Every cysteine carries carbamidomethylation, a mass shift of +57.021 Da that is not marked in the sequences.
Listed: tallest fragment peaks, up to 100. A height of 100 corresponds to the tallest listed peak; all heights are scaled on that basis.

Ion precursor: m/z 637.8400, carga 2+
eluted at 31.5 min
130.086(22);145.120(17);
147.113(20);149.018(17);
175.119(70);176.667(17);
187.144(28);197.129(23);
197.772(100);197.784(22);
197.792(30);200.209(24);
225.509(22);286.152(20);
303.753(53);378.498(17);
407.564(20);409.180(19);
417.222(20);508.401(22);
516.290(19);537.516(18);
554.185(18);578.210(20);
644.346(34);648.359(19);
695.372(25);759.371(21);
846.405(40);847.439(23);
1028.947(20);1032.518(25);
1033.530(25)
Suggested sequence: LTTLSDQVNQR (confidence 0.99)
Molecular formula: C52H91N17O20 | Theoretical neutral mass: 1273.6626 Da | Matched intensity: 31% | Bond coverage: 6 of 10 | Source protein: Unconventional myosin-XVIIIa (MYO18A, A0A3Q2HTL6) | Location: 1528-1538 | Organism: Equus caballus | Neutral mass: 1273.665 Da
Peak labels:
y1 175.12
a2 187.14
b2-H2O 197.13
y2-NH3 286.15
y3 417.22
y4 516.29
y5 644.35
y6 759.37
y7 846.41

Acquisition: The sample originates from Equus caballus. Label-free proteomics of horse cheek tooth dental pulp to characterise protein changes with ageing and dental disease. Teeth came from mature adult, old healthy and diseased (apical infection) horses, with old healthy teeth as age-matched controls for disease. The sample: material: dental pulp of cheek tooth; extract: guanidine hydrochloride extract. Proteins were subjected to digestion with trypsin. Source instrument: Q Exactive HF.